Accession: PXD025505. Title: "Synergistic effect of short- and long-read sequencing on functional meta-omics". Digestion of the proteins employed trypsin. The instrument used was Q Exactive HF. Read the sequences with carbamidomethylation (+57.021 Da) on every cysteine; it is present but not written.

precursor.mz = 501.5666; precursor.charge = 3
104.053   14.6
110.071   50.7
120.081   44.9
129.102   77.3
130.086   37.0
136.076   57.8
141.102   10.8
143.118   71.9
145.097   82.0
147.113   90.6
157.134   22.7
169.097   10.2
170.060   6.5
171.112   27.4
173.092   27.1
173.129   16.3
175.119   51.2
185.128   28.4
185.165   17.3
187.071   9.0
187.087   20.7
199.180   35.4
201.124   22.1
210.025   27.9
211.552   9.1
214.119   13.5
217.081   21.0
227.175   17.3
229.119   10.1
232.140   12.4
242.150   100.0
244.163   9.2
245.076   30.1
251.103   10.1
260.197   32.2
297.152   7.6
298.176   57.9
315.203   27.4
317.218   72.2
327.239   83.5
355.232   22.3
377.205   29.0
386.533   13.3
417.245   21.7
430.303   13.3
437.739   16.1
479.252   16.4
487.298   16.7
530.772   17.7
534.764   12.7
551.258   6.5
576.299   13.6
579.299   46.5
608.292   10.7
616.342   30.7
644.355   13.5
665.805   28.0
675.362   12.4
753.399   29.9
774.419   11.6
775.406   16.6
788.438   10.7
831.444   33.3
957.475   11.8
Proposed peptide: TADEEGFHELAQR
Estimated probability: 99%
Could also be: none
Modifications: none | Error: -1.2 ppm | Explained intensity: 24% | Bond coverage: 7 of 12 | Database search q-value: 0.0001
Labelled peaks: 110.071 = imm. H, 120.081 = imm. F, 145.097 = a2, 173.092 = b2, 175.119 = y1, 377.205 = y6 2+, 479.252 = y8 2+, 487.298 = y4, 534.764 = y9-H2O 2+, 608.292 = y10 2+, 616.342 = y5, 665.805 = y11 2+, 753.399 = y6